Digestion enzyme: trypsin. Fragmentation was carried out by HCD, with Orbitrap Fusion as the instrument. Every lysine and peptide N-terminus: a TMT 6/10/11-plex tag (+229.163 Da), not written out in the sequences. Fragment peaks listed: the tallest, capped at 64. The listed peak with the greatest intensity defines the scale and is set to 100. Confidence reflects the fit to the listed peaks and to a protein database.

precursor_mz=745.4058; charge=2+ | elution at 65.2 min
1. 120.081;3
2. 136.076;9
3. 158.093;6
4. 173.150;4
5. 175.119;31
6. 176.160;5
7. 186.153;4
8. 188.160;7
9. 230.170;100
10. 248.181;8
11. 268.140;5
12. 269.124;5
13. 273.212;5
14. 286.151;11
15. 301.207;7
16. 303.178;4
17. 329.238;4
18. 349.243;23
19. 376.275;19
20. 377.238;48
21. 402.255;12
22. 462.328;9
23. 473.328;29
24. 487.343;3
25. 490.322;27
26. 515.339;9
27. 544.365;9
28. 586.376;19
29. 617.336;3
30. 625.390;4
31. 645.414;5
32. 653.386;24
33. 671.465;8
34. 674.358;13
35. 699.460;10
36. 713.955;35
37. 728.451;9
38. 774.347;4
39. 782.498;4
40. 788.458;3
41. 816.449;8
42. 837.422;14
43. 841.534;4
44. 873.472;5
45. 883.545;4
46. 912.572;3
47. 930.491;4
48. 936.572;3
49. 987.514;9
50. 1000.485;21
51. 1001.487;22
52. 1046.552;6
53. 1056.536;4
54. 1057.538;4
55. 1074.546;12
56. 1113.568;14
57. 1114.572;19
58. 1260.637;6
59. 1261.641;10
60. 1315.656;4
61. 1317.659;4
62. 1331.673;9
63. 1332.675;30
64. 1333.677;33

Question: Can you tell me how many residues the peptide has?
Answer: The peptide has 11 residues.

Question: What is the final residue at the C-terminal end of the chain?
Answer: Arginine [R].

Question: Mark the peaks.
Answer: 120.08 (F immonium) | 136.08 (Y immonium) | 158.09 (y1-NH3) | 175.12 (y1) | 230.17 (intact tag) | 286.15 (y2-NH3) | 303.18 (y2) | 349.24 (a1) | 377.24 (b1) | 462.33 (a2) | 490.32 (b2) | 617.34 (y6) | 625.39 (a3) | 653.39 (b3) | 674.36 (y7) | 788.46 (a4) | 816.45 (b4) | 837.42 (y8) | 873.47 (b5) | 930.49 (b6) | 987.51 (b7) | 1000.49 (y9) | 1001.49 (y9 iso1) | 1046.55 (a8) | 1056.54 (b8-H2O) | 1057.54 (b8-H2O iso1) | 1074.55 (b8) | 1113.57 (y10) | 1114.57 (y10 iso1)

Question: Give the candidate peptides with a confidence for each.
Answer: FIYYGGGSIQR - almost certain

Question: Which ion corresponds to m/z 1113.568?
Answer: m/z 1113.568, ion y10, the last 10 residues (IYYGGGSIQR), charge 1+.

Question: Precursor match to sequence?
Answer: Theory gives m/z 745.4037; the error is then +2.8 ppm.